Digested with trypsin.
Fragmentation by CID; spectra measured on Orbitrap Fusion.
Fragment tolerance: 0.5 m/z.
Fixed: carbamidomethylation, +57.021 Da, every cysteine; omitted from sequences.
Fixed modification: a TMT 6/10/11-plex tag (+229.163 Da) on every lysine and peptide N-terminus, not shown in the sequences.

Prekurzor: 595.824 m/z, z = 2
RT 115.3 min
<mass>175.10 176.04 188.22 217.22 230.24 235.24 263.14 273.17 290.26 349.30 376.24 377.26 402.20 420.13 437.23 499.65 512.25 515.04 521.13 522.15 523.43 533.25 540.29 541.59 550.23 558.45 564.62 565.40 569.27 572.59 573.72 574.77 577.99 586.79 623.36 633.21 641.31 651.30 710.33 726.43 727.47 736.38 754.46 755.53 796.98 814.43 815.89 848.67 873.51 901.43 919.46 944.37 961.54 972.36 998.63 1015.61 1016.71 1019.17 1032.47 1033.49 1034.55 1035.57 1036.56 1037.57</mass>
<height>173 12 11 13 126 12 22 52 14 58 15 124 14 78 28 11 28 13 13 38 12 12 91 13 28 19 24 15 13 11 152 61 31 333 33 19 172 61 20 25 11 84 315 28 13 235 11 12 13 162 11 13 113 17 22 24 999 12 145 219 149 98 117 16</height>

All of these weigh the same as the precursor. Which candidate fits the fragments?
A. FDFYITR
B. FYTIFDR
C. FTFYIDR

FYTIFDR, listed as B. Matched b and y ion counts: 4 for A, 12 for B and 6 for C.

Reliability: high, 99%
Annotation:
175.10	y1
273.17	y2-NH3
349.30	a1
377.26	b1
420.13	y3-NH3
437.23	y3
512.25	a2
522.15	b2-H2O
540.29	b2
550.23	y4
586.79	precursor-H2O(2+)
623.36	b3-H2O
641.31	b3
651.30	y5
726.43	a4
736.38	b4-H2O
754.46	b4
755.53	b4 isotope
814.43	y6
901.43	b5
998.63	b6-H2O
1016.71	b6